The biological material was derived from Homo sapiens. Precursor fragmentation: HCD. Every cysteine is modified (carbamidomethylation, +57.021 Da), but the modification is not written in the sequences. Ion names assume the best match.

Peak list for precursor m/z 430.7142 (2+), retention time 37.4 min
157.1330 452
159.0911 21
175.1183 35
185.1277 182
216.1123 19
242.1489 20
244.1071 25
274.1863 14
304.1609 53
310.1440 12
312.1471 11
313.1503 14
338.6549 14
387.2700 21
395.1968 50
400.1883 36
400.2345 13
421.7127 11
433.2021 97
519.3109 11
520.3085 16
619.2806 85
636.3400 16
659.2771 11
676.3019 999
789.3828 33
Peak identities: y1 +R (175.1183), y2 +E (304.1609), y3 +E (433.2021), y4 +W (619.2806), y4^2+ (310.1440), y5 +G (676.3019), y5^2+ (338.6549), y6 +L (789.3828), y6^2+ (395.1968), b2 +AL (185.1277), b3 +G (242.1489), y5-NH3 (659.2771), a2 (157.1330), prec-H2O^2+ (421.7127), internal GW-CO (216.1123), internal GW (244.1071), imm(W) (159.0911)
Peptide candidates:
1) ALGWEER - 0.99
Mods: none
Molecular formula: C38H57N11O12
Matched intensity: 93%
From protein: 4'-phosphopantetheine phosphatase (PANK4, Q9NVE7)
Location: 547-553
Species: Homo sapiens
Precursor neutral mass: 859.414 Da
Residues the ladder does not order: none